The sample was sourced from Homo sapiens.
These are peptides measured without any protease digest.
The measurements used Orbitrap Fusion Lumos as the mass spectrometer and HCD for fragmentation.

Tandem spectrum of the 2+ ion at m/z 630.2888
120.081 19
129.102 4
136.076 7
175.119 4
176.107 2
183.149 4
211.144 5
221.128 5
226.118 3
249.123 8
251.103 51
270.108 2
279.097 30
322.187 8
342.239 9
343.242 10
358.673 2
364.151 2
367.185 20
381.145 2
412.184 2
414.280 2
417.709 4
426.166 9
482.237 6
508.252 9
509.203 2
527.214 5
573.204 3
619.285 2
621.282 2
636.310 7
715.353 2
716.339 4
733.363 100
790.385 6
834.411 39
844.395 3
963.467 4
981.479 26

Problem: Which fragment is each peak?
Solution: y6 at 733.363, a2 at 251.103, y7 at 834.411, b2 at 279.097, y8 at 981.479, y6^2+ at 367.185, imm F at 120.081, b3 at 426.166, y4 at 508.252, FT internal at 249.123, y2 at 322.187, y5 at 636.310, imm Y at 136.076, y8-H2O^2+ at 482.237, FT-CO internal at 221.128, b4 at 527.214, y8-H2O at 963.467, y6-NH3 at 716.339, y1 at 175.119, y7^2+ at 417.709, PQ internal at 226.118, y6-NH3^2+ at 358.673, y6-H2O at 715.353, YFT internal at 412.184, p-H2O^2+ at 621.282, y5-NH3 at 619.285, b4-H2O at 509.203

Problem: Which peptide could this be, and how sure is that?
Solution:
1. DYFTPQGEFR, probability 0.99

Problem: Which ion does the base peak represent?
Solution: m/z 733.363 is due to y6, that is, the last 6 residues (PQGEFR), charge 1+.